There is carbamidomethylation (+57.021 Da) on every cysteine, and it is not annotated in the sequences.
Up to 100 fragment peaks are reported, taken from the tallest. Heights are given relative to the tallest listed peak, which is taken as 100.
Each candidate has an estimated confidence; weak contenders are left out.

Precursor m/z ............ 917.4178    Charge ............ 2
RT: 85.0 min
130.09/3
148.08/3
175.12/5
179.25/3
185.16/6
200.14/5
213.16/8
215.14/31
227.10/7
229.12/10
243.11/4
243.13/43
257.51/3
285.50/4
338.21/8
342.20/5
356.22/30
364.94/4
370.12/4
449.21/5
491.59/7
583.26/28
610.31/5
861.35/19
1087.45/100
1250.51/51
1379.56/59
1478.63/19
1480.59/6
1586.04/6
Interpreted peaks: 175.12 [y_1 +R], 583.26 [y_4 +CFT], 861.35 [y_6 +YD], 1087.45 [y_8 +PE], 1250.51 [y_9 +Y], 1379.56 [y_10 +E], 1478.63 [y_11 +V], 243.13 [b_2 +EL], 356.22 [b_3 +L], 338.21 [b_3-H2O], 215.14 [a_2], 185.16 [internal-LV-CO], 213.16 [internal-LV], 227.10 [internal-PE], 229.12 [internal-VE], 342.20 [internal-LVE]
Possible sequences: {"ELLVEYPEYDCFTR": 0.99}
Modified residues: only the fixed ones
Intensity explained: 87%
Bond coverage: 8 of 13
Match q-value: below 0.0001
Taxon: Saccharomyces cerevisiae
Neutral mass: 1832.821 Da

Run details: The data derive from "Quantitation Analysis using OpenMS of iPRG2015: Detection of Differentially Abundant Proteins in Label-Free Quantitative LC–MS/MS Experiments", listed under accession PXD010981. Derived from Saccharomyces cerevisiae. Sample details: strain: S288c (ATCC 204508); material: tryptic digest of whole cells with spiked-in protein digests; spike-in mixture: sample 1. The digest was prepared with trypsin. These are HCD spectra acquired on Q Exactive.